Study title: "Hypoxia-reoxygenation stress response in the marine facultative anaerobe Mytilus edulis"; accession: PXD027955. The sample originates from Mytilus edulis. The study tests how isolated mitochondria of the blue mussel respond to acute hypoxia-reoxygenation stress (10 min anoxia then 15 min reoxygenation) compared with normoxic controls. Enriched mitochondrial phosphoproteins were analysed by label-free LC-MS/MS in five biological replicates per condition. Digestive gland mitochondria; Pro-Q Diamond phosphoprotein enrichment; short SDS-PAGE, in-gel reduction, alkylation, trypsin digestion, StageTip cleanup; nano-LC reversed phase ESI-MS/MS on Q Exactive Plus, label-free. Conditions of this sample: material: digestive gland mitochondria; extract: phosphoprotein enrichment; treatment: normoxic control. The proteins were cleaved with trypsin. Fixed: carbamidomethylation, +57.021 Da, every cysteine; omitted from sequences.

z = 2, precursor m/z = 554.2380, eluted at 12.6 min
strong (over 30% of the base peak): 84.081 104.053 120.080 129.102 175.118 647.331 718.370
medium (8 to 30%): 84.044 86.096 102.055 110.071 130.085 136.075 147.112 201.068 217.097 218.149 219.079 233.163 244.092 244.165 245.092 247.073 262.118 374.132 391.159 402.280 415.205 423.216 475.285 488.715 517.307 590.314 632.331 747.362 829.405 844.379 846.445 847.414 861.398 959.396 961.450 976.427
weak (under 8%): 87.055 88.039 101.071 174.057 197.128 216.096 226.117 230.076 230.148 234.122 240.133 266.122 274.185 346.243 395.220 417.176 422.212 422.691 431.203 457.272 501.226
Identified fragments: 175.118 is y1 +R, 274.185 is y2 +V, 402.280 is y3 +K, 517.307 is y4 +D, 632.331 is y5 +D, 747.362 is y6 +D, 861.398 is y7 +N, 431.203 is y7^2+, 976.427 is y8 +D, 488.715 is y8^2+, 247.073 is b2 +MD, 844.379 is y7-17, 422.691 is y7-17^2+, 959.396 is y8-17, 219.079 is a2, 84.081 is immonium K-17, 87.055 is immonium N, 88.039 is immonium D, 104.053 is immonium M
Proposed peptides:
- MDNDDDKVR (99%)
PTMs: none
Molecular formula: C42H70N14O19S
Explained intensity: 32%
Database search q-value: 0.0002
Protein match: Ig-like domain-containing protein (MEDL_46738, A0A8S3TW36)
Residues: 517-525
Organism: Mytilus edulis
Precursor neutral mass: 1106.461 Da